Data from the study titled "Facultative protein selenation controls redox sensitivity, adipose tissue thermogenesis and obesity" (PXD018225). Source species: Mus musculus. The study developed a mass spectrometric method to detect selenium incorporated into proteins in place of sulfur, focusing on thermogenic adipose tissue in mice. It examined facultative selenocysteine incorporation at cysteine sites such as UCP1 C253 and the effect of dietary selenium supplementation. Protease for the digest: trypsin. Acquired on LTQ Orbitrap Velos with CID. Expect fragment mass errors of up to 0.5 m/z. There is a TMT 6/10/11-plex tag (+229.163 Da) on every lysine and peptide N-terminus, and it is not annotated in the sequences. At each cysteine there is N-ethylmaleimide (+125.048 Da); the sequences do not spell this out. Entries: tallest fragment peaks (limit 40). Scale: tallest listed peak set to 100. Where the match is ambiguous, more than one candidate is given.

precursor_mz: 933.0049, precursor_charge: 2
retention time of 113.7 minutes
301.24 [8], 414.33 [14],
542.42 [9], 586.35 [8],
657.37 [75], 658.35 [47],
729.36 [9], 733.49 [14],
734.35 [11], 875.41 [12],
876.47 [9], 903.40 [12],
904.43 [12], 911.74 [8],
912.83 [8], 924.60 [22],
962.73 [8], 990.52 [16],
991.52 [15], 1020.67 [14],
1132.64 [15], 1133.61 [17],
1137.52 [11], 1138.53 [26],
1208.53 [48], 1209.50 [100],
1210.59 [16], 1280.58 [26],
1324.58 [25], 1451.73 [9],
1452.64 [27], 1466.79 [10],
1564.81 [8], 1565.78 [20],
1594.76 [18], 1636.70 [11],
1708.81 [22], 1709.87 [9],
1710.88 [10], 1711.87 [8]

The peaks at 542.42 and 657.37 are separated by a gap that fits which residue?
Measured gap 114.95 versus residue mass 115.03: a match to aspartate (D).

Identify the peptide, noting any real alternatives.
ALQDAFSGLFWQPR (firm)

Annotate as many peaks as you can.
657.37 (b4), 1208.53 (y10), 1565.78 (a12), 990.52 (y8), 1132.64 (b9), 733.49 (y5), 414.33 (b2), 903.40 (y7), 875.41 (b6), 1137.52 (y9), 542.42 (b3), 1451.73 (y12), 301.24 (b1), 1564.81 (y13), 586.35 (y4), 962.73 (b7)

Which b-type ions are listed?
b1, b2, b3, b4, b6, b7 and b9.